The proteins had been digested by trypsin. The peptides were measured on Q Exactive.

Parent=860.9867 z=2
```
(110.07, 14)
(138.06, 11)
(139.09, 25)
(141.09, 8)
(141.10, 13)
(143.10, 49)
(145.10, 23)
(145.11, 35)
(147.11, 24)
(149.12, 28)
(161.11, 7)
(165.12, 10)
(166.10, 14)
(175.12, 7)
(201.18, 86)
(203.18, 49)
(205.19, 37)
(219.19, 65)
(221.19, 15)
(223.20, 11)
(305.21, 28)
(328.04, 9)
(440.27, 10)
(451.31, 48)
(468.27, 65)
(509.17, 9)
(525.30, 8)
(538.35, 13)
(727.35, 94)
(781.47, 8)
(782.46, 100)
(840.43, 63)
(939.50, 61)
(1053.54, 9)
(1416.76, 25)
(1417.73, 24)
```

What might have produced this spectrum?
(+304.21)-YGSDIVPFSK(+304.21)
Conf.: confident, 99%

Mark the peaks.
451.31 y1, 538.35 y2, 782.46 y4, 468.27 b1, 525.30 b2, 727.35 b4, 840.43 b5, 939.50 b6, 440.27 a1

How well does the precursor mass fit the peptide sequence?
A theoretical m/z of 860.9901 puts the error at -4.0 ppm.

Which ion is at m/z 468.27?
The signal at m/z 468.27 corresponds to b1, namely the first residue (Y), charge 1+.

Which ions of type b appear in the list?
b1, b2, b4, b5 and b6.

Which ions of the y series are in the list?
y1, y2 and y4.